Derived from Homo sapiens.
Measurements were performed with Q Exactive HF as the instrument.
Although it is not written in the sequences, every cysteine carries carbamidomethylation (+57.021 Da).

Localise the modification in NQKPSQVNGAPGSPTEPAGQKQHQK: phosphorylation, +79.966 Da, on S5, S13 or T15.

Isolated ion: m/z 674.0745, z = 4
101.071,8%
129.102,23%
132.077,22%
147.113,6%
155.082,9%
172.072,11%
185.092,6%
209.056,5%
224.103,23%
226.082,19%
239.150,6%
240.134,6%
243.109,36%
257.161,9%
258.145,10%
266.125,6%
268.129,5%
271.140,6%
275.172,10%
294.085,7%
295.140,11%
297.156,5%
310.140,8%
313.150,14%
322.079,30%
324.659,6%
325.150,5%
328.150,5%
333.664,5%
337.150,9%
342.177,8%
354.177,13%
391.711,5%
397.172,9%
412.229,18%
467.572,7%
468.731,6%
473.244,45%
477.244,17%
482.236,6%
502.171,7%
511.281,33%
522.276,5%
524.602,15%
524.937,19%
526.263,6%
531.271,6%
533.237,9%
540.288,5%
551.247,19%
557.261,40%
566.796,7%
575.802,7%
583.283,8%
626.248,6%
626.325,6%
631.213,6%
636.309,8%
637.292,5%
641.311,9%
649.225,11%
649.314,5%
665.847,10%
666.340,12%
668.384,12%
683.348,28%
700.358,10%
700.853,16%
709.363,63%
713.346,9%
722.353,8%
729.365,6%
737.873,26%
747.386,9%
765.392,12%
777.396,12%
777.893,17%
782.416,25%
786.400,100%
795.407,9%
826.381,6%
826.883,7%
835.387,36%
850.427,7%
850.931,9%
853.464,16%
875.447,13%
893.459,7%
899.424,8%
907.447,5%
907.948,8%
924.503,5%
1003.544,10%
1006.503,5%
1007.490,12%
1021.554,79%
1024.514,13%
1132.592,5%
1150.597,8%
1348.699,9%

The assignment to S13 agrees with y11^2 at 626.325 and y12 at 1348.699, while the assignment to T15 does not. The site that agrees with y15^3 at 557.261, b6 at 683.348 and y15^2 at 835.387 is S13 and not S5. The modification sits at S13, so the peptide is NQKPSQVNGAPGS(ph)PTEPAGQKQHQK.

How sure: high
Peak identities:
101.071: immonium Q
129.102: y1-18
147.113: y1
155.082: int. PG
172.072: int. NG
185.092: int. PS
226.082: b2-17
243.109: b2
257.161: y2-18
258.145: y2-17
266.125: int. QH
271.140: int. VNG
275.172: y2
295.140: int. PSQ-18
310.140: int. PTE-18
313.150: int. PSQ
322.079: int. PGS(ph)
328.150: int. PTE
333.664: b6-17^2
342.177: b6^2
354.177: b3-17
391.711: b7^2
412.229: y3
468.731: b9-17^2
477.244: b9^2
511.281: y9^2
522.276: y4-18
526.263: int. PSQVN
540.288: y4
557.261: y15^3
566.796: y10-18^2
575.802: y10^2
583.283: int. PSQVNG
626.325: y11^2
649.225: int. PGS(ph)PTE
665.847: y12-18^2
666.340: y12-18^2 iso1
668.384: y5
683.348: b6
709.363: y13-98^2
737.873: y14-98^2
765.392: b7-17
782.416: b7
786.400: y15-98^2
826.381: y15-18^2
826.883: y15-17^2
835.387: y15^2
850.427: y17-98^2
850.931: y17-98^2 iso1
853.464: y7
899.424: y17^2
924.503: y8
1006.503: b10-18
1007.490: b10-17
1021.554: y9
1024.514: b10
1132.592: y10-18
1150.597: y10
1348.699: y12